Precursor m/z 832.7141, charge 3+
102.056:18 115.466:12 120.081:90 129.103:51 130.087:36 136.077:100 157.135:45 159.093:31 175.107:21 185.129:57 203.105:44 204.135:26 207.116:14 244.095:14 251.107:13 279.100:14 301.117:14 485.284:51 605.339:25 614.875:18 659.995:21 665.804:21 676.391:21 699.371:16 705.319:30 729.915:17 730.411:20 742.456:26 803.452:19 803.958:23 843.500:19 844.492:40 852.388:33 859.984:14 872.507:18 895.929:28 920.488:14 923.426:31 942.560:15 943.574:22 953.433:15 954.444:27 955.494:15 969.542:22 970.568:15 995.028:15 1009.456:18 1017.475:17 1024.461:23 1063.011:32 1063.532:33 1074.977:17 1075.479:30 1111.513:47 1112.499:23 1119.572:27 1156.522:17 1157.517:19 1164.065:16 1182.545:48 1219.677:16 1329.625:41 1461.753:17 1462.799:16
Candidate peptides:
  LAYDQDGAFWFASTAFGDDKDR [90%]
Elemental formula: C113H154N28O37; Calculated mass: 2495.1030 Da; Error: +7.0 ppm; Explained intensity: 39%; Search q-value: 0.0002; Protein: Arginine--tRNA ligase (argS, A0A4P6HNX3); Location: 276-297; Neutral mass: 2495.120 Da; Order not fixed by the main ion series: L1-A2, D4-Q5, D6-W10, G17-R22
Explained peaks: 705.319 = y6, 852.388 = y7, 923.426 = y8, 1024.461 = y9, 1111.513 = y10, 1182.545 = y11, 1329.625 = y12, 953.433 = y17²⁺, 1074.977 = y19²⁺, 185.129 = b2, 157.135 = a2, 244.095 = DGA internal, 301.117 = QDG internal, 120.081 = imm(F), 136.077 = imm(Y), 159.093 = imm(W), 1075.479 = y19²⁺ 13C

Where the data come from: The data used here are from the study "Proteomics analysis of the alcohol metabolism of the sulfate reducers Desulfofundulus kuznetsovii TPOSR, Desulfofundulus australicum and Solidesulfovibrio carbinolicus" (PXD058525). The digest was prepared with trypsin. Instrument: Orbitrap Exploris 480 (fragmentation by HCD).